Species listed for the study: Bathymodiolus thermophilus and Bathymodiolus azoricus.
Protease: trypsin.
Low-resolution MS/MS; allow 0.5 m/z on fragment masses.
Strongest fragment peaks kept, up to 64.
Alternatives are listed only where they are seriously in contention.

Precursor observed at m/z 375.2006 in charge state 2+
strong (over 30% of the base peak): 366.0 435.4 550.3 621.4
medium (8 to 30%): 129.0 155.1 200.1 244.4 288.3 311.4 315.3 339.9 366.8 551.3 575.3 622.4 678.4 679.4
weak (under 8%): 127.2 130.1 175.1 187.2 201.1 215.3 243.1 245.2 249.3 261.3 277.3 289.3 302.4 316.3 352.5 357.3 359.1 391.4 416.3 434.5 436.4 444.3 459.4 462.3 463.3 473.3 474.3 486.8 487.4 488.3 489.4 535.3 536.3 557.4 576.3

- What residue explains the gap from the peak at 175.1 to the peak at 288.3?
  Here the gap is 113.2, a match for leucine or isoleucine (L/I) with its residue mass of 113.1.

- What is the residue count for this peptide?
  Peptide length = 7 residues.

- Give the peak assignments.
  129.0	b2
175.1	y1
200.1	b3
288.3	y2
311.4	y5(2+)
315.3	b4
339.9	y6(2+)
366.0	prec-18(2+)
435.4	y3
436.4	y3 M+1
444.3	b5-18
462.3	b5
463.3	b5 M+1
550.3	y4
551.3	y4 M+1
575.3	b6
576.3	b6 M+1
621.4	y5
622.4	y5 M+1
678.4	y6
679.4	y6 M+1

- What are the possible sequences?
  1. AGADFLR (prob. 0.99)